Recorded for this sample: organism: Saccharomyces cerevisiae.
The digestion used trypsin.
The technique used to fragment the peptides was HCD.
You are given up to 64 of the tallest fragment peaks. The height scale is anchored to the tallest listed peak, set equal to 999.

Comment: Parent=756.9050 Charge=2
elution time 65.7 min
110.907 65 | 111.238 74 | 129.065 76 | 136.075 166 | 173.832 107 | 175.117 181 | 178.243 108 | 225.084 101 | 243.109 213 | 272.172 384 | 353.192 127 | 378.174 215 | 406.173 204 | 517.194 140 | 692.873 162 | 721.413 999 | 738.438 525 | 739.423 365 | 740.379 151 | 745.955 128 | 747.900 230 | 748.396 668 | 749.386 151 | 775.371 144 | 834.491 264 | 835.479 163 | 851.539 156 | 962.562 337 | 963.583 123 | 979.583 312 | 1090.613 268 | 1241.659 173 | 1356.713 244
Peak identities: b2 at 129.065; imm(Y) at 136.075; y1 at 175.117; b3 at 243.109; y2 at 272.172; a4 at 378.174; b4 at 406.173; b5-NH3 at 517.194; y11++ at 692.873; y6-NH3 at 721.413; y6 at 738.438; prec-H2O++ at 747.900; prec-NH3++ at 748.396; b7 at 775.371; y7-NH3 at 834.491; y8-NH3 at 962.562; y8 at 979.583; y9-NH3 at 1090.613; b11 at 1241.659
Peptide call: GANYQQLPVNRPR
Confidence in the match: 99%
Other contenders: none
Error: -0.2 ppm | Share of listed intensity explained: 73% | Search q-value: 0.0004 | Measured neutral mass: 1511.795 Da | Order not fixed by the main ion series: G1-A2, Q6-L7, P8-R11